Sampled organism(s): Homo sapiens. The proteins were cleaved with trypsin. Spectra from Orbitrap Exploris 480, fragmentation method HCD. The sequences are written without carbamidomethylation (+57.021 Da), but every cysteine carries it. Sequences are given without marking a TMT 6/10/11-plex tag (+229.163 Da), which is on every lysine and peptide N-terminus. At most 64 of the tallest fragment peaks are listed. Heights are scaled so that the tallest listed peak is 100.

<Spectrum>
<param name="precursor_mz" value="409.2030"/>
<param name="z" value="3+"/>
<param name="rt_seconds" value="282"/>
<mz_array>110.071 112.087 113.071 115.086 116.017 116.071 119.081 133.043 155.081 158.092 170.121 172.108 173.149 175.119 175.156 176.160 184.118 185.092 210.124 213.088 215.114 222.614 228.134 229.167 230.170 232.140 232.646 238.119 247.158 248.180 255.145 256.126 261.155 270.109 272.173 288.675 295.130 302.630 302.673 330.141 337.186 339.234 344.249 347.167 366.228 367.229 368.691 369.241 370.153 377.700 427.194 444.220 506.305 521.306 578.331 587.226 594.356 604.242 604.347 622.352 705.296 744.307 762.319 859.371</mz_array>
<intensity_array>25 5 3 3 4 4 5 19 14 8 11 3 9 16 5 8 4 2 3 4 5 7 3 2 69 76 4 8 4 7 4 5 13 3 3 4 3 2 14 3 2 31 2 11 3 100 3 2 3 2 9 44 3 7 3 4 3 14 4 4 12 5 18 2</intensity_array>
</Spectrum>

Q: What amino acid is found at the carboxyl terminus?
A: Arginine, written R.

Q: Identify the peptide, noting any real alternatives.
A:
1) HPGTCPDGR [confident, 99%]

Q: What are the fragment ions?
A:
mz,ion
367.23,b(1)
232.14,y(2)
230.17,intact tag
444.22,y(4)
339.23,a(1)
110.07,immonium H
133.04,immonium C(cam)
762.32,y(7)
175.12,y(1)
155.08,internal-PG
302.67,b(4)-H2O++
261.16,b(3)++
705.30,y(6)
347.17,y(3)
427.19,y(4)-NH3
158.09,y(1)-NH3
521.31,b(3)
222.61,y(4)++
744.31,y(7)-H2O
112.09,immonium R-NH3
215.11,y(2)-NH3
184.12,b(1)++
587.23,y(5)-NH3
622.35,b(4)
213.09,internal-PD
232.65,b(2)++
270.11,internal-PDG
330.14,y(3)-NH3
594.36,a(4)
859.37,y(8)
302.63,y(5)++
185.09,internal-PD-CO